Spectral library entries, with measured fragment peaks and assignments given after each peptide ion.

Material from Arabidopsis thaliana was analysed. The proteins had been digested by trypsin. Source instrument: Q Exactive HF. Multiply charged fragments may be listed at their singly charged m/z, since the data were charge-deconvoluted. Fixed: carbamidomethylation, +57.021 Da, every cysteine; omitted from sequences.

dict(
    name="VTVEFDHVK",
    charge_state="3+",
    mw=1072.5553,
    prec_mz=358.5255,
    mz=[84.0449, 84.0814, 86.0970, 101.0714, 102.0554, 110.0717, 120.0810, 128.1071, 129.1023, 130.0864, 136.0757, 138.0915, 147.1128, 155.1179, 157.1336, 173.1285, 175.1190, 183.1129, 185.1282, 197.1292, 199.1084, 199.1808, 201.1234, 207.1111, 229.1182, 235.1201, 237.1351, 237.1831, 244.1659, 246.1812, 317.1920, 323.1726, 341.1925, 352.1608, 383.2401, 400.1615, 445.2531, 466.1870, 471.2340, 474.3041, 483.1973, 487.7519, 490.3000, 498.2665, 499.2243, 501.2132, 511.1925, 529.2041, 531.3519, 600.2782, 602.3721, 610.2601, 619.2297, 619.3387, 627.3242, 628.2689, 645.3363, 697.3680, 710.3275, 756.3671, 774.3784, 838.4222, 846.4379, 873.4451],
    I=[4, 6, 23, 5, 6, 5, 7, 12, 12, 4, 14, 2, 10, 6, 2, 100, 8, 9, 2, 2, 2, 4, 42, 2, 8, 3, 4, 2, 2, 5, 2, 2, 2, 2, 12, 7, 3, 4, 2, 4, 2, 2, 3, 5, 4, 2, 5, 8, 2, 3, 3, 2, 3, 3, 2, 10, 24, 3, 5, 27, 45, 3, 3, 8],
    ion=["E-H2O immonium", "K-NH3 immonium", "", "", "E immonium", "H immonium", "F immonium", "", "y1-H2O", "y1-NH3", "", "", "y1", "", "", "a2", "", "b2-H2O", "", "", "", "", "b2", "", "internal-VE", "", "internal-HV", "", "", "y2", "", "y5++", "", "internal-DHV", "y3", "internal-FDH", "", "", "", "", "", "y8++", "", "y4", "", "", "", "internal-EFDH", "", "", "", "", "", "", "y5-H2O", "", "y5", "", "", "y6-H2O", "y6", "", "", "y7"]
)
Conf.: high, 99%